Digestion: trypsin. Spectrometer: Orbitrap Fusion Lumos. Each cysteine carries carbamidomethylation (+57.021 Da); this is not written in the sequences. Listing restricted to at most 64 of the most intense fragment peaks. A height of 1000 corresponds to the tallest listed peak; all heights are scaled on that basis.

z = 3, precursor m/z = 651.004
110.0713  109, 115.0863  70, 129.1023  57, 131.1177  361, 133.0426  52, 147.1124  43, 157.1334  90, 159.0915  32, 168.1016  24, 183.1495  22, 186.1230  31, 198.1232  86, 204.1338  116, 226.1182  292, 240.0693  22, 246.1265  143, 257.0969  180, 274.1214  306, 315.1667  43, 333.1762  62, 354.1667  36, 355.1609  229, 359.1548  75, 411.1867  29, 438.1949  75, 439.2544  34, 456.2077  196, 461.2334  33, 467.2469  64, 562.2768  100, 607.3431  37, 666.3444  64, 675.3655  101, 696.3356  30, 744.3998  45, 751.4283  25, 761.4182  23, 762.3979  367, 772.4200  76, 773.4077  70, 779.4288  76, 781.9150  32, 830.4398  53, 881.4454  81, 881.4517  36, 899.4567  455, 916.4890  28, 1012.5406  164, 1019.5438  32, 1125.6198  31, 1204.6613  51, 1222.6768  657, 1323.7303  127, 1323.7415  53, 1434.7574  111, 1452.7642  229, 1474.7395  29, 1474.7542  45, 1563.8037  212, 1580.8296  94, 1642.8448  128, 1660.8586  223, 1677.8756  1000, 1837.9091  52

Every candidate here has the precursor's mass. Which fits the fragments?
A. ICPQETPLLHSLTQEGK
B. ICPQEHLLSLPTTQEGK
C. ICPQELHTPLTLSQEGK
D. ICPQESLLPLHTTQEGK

Best fit: A

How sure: 99%
Fragment matches: 110.0713 (Imm-H) | 129.1023 (y1-H2O) | 133.0426 (Imm-C(cam)) | 147.1124 (y1) | 186.1230 (y2-H2O) | 198.1232 (int PQ-CO) | 204.1338 (y2) | 226.1182 (int PQ) | 246.1265 (a2) | 274.1214 (b2) | 315.1667 (y3-H2O) | 333.1762 (y3) | 355.1609 (int PQE) | 359.1548 (int QET) | 456.2077 (int PQET) | 461.2334 (y4) | 562.2768 (y5) | 666.3444 (int PQETPL) | 675.3655 (y6) | 762.3979 (y7) | 781.9150 (y14-H2O++) | 830.4398 (y15-H2O++) | 881.4454 (y8-H2O) | 899.4567 (y8) | 1012.5406 (y9) | 1125.6198 (y10) | 1204.6613 (y11-H2O) | 1222.6768 (y11) | 1323.7303 (y12) | 1434.7574 (y13-H2O) | 1452.7642 (y13) | 1563.8037 (y14-NH3) | 1580.8296 (y14) | 1660.8586 (y15-NH3) | 1677.8756 (y15) | 1837.9091 (y16)